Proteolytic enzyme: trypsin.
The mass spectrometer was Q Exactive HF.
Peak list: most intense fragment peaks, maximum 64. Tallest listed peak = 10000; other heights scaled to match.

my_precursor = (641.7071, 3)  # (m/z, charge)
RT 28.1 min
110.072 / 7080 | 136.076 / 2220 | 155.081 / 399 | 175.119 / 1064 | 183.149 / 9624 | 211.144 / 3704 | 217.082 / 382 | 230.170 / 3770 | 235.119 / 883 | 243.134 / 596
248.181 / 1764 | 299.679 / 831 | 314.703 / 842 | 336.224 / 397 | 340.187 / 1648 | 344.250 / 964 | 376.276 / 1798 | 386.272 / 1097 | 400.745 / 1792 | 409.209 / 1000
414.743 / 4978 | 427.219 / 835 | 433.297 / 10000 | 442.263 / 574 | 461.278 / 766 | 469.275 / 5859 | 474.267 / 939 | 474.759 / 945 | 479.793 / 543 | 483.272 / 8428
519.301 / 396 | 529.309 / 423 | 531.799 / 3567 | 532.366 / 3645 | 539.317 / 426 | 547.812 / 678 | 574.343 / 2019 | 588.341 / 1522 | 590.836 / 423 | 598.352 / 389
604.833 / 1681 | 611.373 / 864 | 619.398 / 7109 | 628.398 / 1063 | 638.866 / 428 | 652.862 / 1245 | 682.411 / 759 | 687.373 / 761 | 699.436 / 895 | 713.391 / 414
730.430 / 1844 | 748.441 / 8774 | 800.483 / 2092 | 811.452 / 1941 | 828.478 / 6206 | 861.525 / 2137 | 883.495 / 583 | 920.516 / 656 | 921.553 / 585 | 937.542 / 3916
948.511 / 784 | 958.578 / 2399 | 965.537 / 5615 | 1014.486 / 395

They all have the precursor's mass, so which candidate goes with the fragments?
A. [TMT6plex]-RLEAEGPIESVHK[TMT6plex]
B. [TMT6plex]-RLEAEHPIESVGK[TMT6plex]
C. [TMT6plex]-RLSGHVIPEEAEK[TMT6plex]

B, i.e. [TMT6plex]-RLEAEHPIESVGK[TMT6plex].

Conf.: high
Assignments: 110.072 = imm H | 183.149 = internal-PI-CO | 211.144 = internal-PI | 217.082 = internal-ES | 230.170 = cleaved tag | 235.119 = internal-HP | 243.134 = internal-LE | 314.703 = b3^2 | 340.187 = internal-PIE | 376.276 = y1 | 386.272 = b1 | 414.743 = b5^2 | 427.219 = internal-PIES | 433.297 = y2 | 474.267 = b6-H2O^2 | 474.759 = b6-NH3^2 | 479.793 = y7^2 | 483.272 = b6^2 | 531.799 = b7^2 | 532.366 = y3 | 539.317 = y8-H2O^2 | 588.341 = b8^2 | 611.373 = b3-NH3 | 619.398 = y4 | 628.398 = b3 | 652.862 = b9^2 | 682.411 = b4-NH3 | 687.373 = b10-H2O^2 | 699.436 = b4 | 730.430 = y5-H2O | 748.441 = y5 | 800.483 = a5 | 811.452 = b5-NH3 | 828.478 = b5 | 861.525 = y6 | 937.542 = a6 | 948.511 = b6-NH3 | 958.578 = y7 | 965.537 = b6